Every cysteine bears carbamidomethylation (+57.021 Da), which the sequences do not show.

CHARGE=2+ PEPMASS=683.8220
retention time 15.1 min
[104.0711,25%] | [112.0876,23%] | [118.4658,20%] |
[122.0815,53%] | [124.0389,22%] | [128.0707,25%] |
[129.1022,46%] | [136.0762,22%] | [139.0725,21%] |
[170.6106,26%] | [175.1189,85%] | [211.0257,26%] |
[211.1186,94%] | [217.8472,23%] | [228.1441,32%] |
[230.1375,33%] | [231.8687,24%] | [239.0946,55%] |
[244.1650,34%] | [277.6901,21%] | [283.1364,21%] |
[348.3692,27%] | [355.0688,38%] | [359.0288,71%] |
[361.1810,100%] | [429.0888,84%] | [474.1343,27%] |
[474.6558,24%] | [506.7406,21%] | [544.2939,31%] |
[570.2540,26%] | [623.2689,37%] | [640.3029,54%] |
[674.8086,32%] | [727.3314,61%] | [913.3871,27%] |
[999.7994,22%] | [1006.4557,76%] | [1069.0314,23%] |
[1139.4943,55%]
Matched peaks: {"175.12": "y1", "361.18": "y3", "727.33": "y7", "913.39": "y9", "1139.49": "y11", "570.25": "y11++", "228.14": "b2", "640.30": "b6", "1006.46": "b10", "211.12": "b2-NH3", "623.27": "b6-NH3", "674.81": "prec-H2O++", "112.09": "immonium R-NH3"}
Proposed sequence: ARPEGEPGPDGER [high]
Modifications: none
Elemental formula: C55H87N19O22
Error: +1.6 ppm
Explained intensity: 45%
Observed mass: 1365.629 Da

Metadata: The sample was taken from Marchantia polymorpha. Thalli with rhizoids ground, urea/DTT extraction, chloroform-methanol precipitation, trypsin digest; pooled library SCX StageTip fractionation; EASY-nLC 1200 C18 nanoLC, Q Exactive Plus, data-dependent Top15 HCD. Recorded for this sample: run type: fraction series; material: thallus with rhizoids; pooled conditions: Tak-1, Tak-2, Mpfer-1, Mpmri-1; extract: strong cation exchange fractionation; fraction: SCX fraction 6. The peptides result from digestion with trypsin. Measured on Q Exactive Plus (HCD).